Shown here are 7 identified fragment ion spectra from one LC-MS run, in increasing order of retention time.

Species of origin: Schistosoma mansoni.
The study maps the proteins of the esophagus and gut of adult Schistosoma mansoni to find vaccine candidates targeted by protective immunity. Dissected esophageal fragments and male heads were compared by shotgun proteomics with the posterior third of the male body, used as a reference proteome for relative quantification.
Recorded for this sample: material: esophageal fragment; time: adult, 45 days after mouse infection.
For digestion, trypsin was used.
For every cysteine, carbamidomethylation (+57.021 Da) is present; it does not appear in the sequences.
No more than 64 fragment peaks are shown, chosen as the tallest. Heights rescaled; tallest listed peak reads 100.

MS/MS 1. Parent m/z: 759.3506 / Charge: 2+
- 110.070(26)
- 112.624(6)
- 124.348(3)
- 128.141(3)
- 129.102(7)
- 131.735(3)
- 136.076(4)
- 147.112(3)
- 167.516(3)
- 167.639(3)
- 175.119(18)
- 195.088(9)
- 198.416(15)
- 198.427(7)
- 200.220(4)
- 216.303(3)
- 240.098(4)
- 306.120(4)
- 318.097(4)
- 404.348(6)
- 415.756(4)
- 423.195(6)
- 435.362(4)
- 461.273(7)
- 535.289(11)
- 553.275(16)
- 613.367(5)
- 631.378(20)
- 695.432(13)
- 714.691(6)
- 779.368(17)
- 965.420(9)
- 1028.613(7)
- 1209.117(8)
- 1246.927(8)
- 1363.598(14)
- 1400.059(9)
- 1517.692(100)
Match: HGEVCRPEGASYR - 90%
Theoretical neutral mass: 1516.6841 Da; Intensity explained: 56%; Order taken from the database: H1-G2, E3-V4, C5-R6, P7-E8, G9-Y12
Fragment ions: 110.07 [imm(H)], 136.08 [imm(Y)], 175.12 [y(1)], 195.09 [b(2)], 306.12 [b(3)-H2O], 423.20 [b(4)], 553.28 [y(5)], 779.37 [y(7)], 965.42 [b(8)], 1363.60 [y(12)-NH3], 1517.69 [precursor]

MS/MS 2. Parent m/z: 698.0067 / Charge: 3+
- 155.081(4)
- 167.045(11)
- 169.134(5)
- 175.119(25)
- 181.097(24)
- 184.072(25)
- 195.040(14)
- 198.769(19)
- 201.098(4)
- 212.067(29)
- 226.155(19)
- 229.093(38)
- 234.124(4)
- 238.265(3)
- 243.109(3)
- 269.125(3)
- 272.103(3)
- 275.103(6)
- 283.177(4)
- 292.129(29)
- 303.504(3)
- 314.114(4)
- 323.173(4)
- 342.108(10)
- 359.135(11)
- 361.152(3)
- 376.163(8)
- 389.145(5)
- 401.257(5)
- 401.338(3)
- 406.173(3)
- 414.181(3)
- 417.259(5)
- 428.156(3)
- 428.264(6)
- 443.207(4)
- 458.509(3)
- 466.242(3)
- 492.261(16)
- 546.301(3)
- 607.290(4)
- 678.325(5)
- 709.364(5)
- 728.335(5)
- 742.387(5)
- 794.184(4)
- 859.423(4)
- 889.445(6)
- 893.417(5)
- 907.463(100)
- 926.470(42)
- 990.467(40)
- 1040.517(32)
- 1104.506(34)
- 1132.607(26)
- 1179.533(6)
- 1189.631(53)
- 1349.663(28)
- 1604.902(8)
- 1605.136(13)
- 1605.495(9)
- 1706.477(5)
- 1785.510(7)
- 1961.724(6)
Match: NNFNGPVCGPKPTYENKR - 99%
Theoretical neutral mass: 2090.9956 Da; Intensity explained: 46%; Order taken from the database: N4-V7, P10-K11, P12-T13, N16-K17
Fragment ions: 155.08 [internal GP], 175.12 [y(1)], 201.10 [a(2)], 212.07 [b(2)-NH3], 226.16 [internal PK], 229.09 [b(2)], 269.13 [internal NGP], 283.18 [internal GPK], 359.14 [b(3)-NH3], 376.16 [b(3)], 414.18 [internal GPVC], 417.26 [y(3)], 443.21 [internal CGPK], 546.30 [y(4)], 709.36 [y(5)], 889.45 [y(7)-H2O], 907.46 [y(7)], 1132.61 [y(9)], 1189.63 [y(10)], 1349.66 [y(11)]

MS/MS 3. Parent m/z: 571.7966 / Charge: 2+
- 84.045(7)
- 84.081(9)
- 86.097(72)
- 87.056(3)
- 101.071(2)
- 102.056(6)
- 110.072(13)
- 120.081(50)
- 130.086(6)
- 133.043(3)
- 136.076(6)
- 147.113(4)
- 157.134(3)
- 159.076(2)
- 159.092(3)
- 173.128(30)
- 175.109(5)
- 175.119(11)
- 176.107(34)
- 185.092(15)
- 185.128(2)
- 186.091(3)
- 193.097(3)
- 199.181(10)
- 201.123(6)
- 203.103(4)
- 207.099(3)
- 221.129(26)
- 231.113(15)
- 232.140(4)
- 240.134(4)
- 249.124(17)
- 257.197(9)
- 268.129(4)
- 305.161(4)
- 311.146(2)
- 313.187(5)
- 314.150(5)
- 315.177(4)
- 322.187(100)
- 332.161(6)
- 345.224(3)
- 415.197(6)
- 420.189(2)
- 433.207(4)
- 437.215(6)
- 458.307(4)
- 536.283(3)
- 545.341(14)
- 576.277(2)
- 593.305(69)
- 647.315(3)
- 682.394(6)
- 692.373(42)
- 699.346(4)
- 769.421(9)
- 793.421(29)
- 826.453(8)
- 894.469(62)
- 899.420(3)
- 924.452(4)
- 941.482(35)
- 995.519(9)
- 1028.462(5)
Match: FTTTVGVDFR - 99%
Theoretical neutral mass: 1141.5768 Da; Intensity explained: 61%; Protein: Putative rab (A0A3Q0KN12); Order taken from the database: none
Fragment ions: 120.08 [imm(F)], 173.13 [internal TV-CO], 175.11 [internal TT-CO], 175.12 [y(1)], 185.09 [internal TT-H2O], 201.12 [internal TV], 203.10 [internal TT], 221.13 [a(2)], 231.11 [b(2)-H2O], 249.12 [b(2)], 305.16 [y(2)-NH3], 322.19 [y(2)], 332.16 [b(3)-H2O], 420.19 [y(3)-NH3], 433.21 [b(4)-H2O], 437.22 [y(3)], 536.28 [y(4)], 576.28 [y(5)-NH3], 593.31 [y(5)], 692.37 [y(6)], 793.42 [y(7)], 894.47 [y(8)], 995.52 [y(9)]

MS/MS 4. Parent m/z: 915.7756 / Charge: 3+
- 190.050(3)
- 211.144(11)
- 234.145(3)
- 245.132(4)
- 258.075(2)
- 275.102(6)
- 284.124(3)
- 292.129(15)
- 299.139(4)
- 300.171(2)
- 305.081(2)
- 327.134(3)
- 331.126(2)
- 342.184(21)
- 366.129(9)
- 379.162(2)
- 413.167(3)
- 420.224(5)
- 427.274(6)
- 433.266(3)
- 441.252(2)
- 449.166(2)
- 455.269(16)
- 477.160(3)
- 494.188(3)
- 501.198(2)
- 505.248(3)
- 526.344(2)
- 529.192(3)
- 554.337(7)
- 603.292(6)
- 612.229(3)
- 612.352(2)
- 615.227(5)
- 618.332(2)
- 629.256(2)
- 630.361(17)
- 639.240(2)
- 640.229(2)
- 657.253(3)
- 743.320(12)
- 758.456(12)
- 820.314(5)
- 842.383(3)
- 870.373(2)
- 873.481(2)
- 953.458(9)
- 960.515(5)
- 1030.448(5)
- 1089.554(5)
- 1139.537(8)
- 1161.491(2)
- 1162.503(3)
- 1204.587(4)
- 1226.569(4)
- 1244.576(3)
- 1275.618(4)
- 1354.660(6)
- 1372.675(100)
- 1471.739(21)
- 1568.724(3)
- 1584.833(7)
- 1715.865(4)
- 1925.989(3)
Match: YQSDYYPIMIVPADESDKPIWSK - 99%
Theoretical neutral mass: 2744.3044 Da; Intensity explained: 81%; Order taken from the database: Y1-Q2, P7-I8, P19-I20, S22-K23
Fragment ions: 211.14 [internal PI], 234.15 [y(2)], 245.13 [internal IM], 275.10 [b(2)-NH3], 284.12 [internal PAD], 292.13 [b(2)], 299.14 [internal YY-CO], 300.17 [internal IW], 327.13 [internal YY], 331.13 [internal QSD], 342.18 [internal PIM], 366.13 [internal SDY], 379.16 [b(3)], 413.17 [internal PADE], 420.22 [y(3)], 441.25 [internal MIVP], 455.27 [internal PIMI], 477.16 [b(4)-NH3], 494.19 [b(4)], 505.25 [internal YPIM], 529.19 [internal SDYY], 554.34 [internal PIMIV], 612.35 [y(5)-H2O], 615.23 [internal PADESD], 629.26 [a(5)], 630.36 [y(5)], 639.24 [b(5)-H2O], 640.23 [b(5)-NH3], 657.25 [b(5)], 758.46 [y(6)], 820.31 [b(6)], 873.48 [y(7)], 960.52 [y(8)], 1030.45 [b(8)], 1089.55 [y(9)], 1161.49 [b(9)], 1204.59 [y(10)], 1275.62 [y(11)], 1354.66 [y(12)-H2O], 1372.68 [y(12)], 1471.74 [y(13)], 1584.83 [y(14)], 1715.87 [y(15)], 1925.99 [y(17)]

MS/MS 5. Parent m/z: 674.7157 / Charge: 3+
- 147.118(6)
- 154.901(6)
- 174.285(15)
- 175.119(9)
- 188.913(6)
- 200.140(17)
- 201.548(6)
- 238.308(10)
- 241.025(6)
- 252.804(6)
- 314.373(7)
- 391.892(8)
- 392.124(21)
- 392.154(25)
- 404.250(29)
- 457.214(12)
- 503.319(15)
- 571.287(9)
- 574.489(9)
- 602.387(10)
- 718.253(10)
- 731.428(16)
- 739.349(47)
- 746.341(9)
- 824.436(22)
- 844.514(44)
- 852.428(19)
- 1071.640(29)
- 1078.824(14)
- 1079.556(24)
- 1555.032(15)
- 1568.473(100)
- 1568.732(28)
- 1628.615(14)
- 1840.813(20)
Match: GRNEPANLVQVLEVVSAVK - 99%
Theoretical neutral mass: 2021.1269 Da; Intensity explained: 42%; Protein: Deoxyribonuclease TATDN1 (G4V664); Order taken from the database: G1-E4, P5-N7, S16-K19
Fragment ions: 404.25 [y(4)], 457.21 [b(4)], 503.32 [y(5)], 602.39 [y(6)], 731.43 [y(7)], 739.35 [b(7)], 824.44 [a(8)], 844.51 [y(8)], 852.43 [b(8)], 1071.64 [y(10)], 1079.56 [b(10)]

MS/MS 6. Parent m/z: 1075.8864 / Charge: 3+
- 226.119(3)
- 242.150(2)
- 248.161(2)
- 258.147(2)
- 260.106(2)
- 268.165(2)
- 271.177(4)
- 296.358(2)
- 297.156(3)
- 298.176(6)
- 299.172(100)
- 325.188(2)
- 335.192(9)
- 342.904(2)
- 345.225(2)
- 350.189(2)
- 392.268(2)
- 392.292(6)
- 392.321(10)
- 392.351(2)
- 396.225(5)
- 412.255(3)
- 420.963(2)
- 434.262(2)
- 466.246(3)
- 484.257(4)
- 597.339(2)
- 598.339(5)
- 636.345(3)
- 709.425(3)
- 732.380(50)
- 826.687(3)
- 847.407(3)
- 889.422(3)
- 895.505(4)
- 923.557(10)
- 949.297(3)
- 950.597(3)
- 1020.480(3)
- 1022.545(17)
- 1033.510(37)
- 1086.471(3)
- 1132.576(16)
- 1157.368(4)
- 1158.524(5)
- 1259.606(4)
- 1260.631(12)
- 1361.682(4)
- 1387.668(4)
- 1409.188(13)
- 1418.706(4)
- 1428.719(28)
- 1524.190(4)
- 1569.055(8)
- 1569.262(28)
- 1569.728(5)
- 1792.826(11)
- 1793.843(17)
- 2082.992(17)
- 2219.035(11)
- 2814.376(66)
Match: GLQIPLSWIPGRDGFCPAGAVSVDNICVAR - 90%
Theoretical neutral mass: 3224.6223 Da; Intensity explained: 65%; Protein: DUF3421 domain-containing protein (A0A3Q0KSA4); Order taken from the database: G1-Q3, P5-S7, I9-D13, G14-C16, P17-A18, G19-A20, S22-V23, N25-C27, V28-R30
Fragment ions: 226.12 [internal PAG], 242.15 [internal LQ], 258.15 [internal AVS], 260.11 [internal CV], 268.17 [internal IPG], 271.18 [a(3)], 297.16 [internal PAGA], 298.18 [internal PLS], 299.17 [b(3)], 345.23 [y(3)], 396.23 [internal PAGAV], 412.26 [b(4)], 484.26 [internal PLSW], 597.34 [internal PLSWI], 709.43 [b(7)], 732.38 [y(6)], 847.41 [y(7)], 895.51 [b(8)], 1033.51 [y(9)], 1132.58 [y(10)], 1260.63 [y(12)], 1428.72 [y(14)], 1792.83 [y(17)], 1793.84 [y(17) M+1], 2814.38 [y(26)]

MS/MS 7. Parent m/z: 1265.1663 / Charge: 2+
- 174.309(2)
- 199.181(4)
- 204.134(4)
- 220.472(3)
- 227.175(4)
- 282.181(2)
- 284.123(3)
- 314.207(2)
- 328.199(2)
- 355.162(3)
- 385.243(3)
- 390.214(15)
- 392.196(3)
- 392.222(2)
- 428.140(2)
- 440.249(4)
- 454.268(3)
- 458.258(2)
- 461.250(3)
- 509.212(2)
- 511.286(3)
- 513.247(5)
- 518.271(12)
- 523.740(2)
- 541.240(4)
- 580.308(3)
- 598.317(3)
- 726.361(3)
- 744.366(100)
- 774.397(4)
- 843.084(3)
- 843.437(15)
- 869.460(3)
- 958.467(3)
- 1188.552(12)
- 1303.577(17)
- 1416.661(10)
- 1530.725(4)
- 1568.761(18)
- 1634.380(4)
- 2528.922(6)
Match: LIGTSVASASLLLDTEDVPEGAWGK - 90%
Theoretical neutral mass: 2528.3010 Da; Intensity explained: 72%; Protein: Coatomer subunit alpha (A0A5K4F234); Order taken from the database: G3-T4, S5-L12, T15-E16, P19-E20, G24-K25
Fragment ions: 199.18 [a(2)], 204.13 [y(2)], 227.18 [b(2)], 284.12 [internal PEG], 314.21 [internal SLL], 355.16 [internal PEGA], 385.24 [b(4)], 390.21 [y(3)], 454.27 [b(5)-H2O], 461.25 [y(4)], 518.27 [y(5)], 541.24 [internal PEGAW], 726.36 [y(7)-H2O], 744.37 [y(7)], 843.44 [y(8)], 958.47 [y(9)], 1188.55 [y(11)], 1303.58 [y(12)], 1416.66 [y(13)]